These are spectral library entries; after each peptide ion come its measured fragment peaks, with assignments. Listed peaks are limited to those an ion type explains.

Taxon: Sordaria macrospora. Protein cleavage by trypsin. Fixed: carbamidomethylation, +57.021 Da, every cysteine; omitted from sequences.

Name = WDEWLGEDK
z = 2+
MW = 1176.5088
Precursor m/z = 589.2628
84.0811/9% [immonium K-NH3]  86.0967/19% [immonium L/I]  102.0553/5% [immonium E]  129.1023/15% [y1-H2O]  130.0861/7% [y1-NH3]  147.1132/16% [y1]  159.0916/100% [immonium W]  244.1295/4% [y2-H2O]
262.1399/35% [y2]  302.1140/15% [b2]  373.1721/9% [y3-H2O]  391.1818/6% [y3]  415.1824/8% [int(LGED)]  431.1558/15% [b3]  448.2035/67% [y4]  561.2867/49% [y5]
730.3275/4% [b5]  747.3650/30% [y6]  858.3973/13% [y7-H2O]  876.4127/26% [y7]  991.4380/40% [y8]
Conf.: 99%

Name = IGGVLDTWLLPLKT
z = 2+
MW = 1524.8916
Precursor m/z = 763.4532
143.1172/4% [a2]  159.0915/8% [immonium W]  171.1128/13% [b2]  183.1492/8% [int(LP-CO)]  211.1440/15% [int(LP)]  214.1197/9% [int(GGV)]  228.1332/36% [b3]  248.1605/29% [y2]
299.2069/49% [a4]  327.2016/32% [b4]  339.2401/39% [int(PLK)]  440.2846/8% [b5]  458.2960/100% [y4]  571.3793/22% [y5]  824.4270/7% [b8-H2O]  870.5434/8% [y7]
937.5063/9% [b9-H2O]  1086.6322/41% [y9]  1199.7041/45% [y10]  1412.8228/9% [y13]
Conf.: 99%

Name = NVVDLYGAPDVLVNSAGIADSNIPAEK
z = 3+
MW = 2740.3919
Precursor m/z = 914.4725
213.0871/6% [int(PD)]  214.1184/20% [b2]  258.1449/5% [y2-H2O]  276.1559/6% [y2]  298.1389/8% [int(PAE)]  312.1558/7% [int(PDV)]  313.1873/9% [b3]  347.1932/4% [y3]
425.2375/7% [int(PDVL)]  428.2133/13% [b4]  444.2449/100% [y4]  524.3049/5% [int(PDVLV)]  541.2983/10% [b5]  557.3293/4% [y5]  638.3481/4% [int(PDVLVN)]  704.3588/9% [b6]
758.4038/12% [y7]  815.4005/8% [b8-NH3]  832.4204/16% [b8]  873.4300/18% [y8]  944.4668/45% [y9]  1044.5020/3% [b10]  1057.5591/5% [y10]  1114.5725/30% [y11]
1143.5728/10% [b11]  1185.6132/11% [y12]  1256.6429/6% [b12]  1369.6608/5% [y14-NH3]  1386.6841/15% [y14]
Conf.: 99%

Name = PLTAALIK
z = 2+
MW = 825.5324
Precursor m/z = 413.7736
70.0655/95% [immonium P]  74.0607/13% [immonium T]  84.0812/14% [immonium K-NH3]  86.0967/100% [immonium L/I]  129.1023/23% [y1-H2O]  130.0863/16% [y1-NH3]  147.1128/25% [y1]  183.1493/59% [a2]
211.1441/16% [b2]  244.1283/8% [int(TAA)]  260.1970/10% [y2]  312.1912/4% [b3]  357.2141/16% [int(LTAA)]  444.3185/4% [y4]  454.2668/6% [b5]  616.4054/28% [y6]
729.4816/9% [y7]
Conf.: 99%